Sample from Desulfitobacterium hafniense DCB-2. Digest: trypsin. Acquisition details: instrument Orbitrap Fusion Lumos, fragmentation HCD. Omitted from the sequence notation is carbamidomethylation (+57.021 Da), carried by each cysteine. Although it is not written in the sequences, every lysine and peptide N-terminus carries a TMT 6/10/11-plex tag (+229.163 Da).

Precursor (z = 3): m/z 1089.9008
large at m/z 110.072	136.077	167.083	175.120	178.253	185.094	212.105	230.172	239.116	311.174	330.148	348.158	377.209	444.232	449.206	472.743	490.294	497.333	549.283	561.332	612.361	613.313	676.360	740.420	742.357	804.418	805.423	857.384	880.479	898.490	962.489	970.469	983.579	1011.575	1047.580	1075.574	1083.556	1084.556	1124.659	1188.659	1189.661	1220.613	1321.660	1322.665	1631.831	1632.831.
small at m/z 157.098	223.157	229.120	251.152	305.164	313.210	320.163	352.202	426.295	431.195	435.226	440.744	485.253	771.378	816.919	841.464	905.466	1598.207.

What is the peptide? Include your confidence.
M(ox)LADQTGLLPSYTPNVTHILDEQYFR
How sure: secure

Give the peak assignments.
{"y_1": 175.120, "y_3": 485.253, "y_4": 613.313, "y_5": 742.357, "y_6": 857.384, "y_7": 970.469, "y_8": 1083.556, "y_9": 1220.613, "y_10": 1321.660, "y_13": 1631.831, "b_1": 377.209, "b_2": 490.294, "b_3": 561.332, "b_4": 676.360, "b_5": 804.418, "b_6": 905.466, "b_7": 962.489, "b_8": 1075.574, "b_9": 1188.659, "y_2-NH3": 305.164, "b_2-CH4SO": 426.295, "b_3-CH4SO": 497.333, "b_4-CH4SO": 612.361, "b_5-CH4SO": 740.420, "b_6-CH4SO": 841.464, "b_7-CH4SO": 898.490, "b_8-CH4SO": 1011.575, "b_9-CH4SO": 1124.659, "b_18-NH3++": 1084.556, "a_8": 1047.580, "int PS-CO": 157.098, "int PS-H2O": 167.083, "int PS": 185.094, "int PN": 212.105, "int HI-CO": 223.157, "int LD": 229.120, "int TH": 239.116, "int HI": 251.152, "int PNV": 311.174, "int PSY-H2O": 330.148, "int PSY": 348.158, "int THI": 352.202, "int PSYT": 449.206, "int PNVTH": 549.283, "Imm-H": 110.072, "Imm-Y": 136.077, "tag ion": 230.172, "b_9 isotope": 1189.661, "y_10 isotope": 1322.665}

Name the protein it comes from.
Putative pyruvate, phosphate dikinase regulatory protein (Dhaf_4252, B8FUI8), residues 97 to 122.

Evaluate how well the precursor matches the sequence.
With a calculated m/z of 1089.8901, the error comes to +9.8 ppm.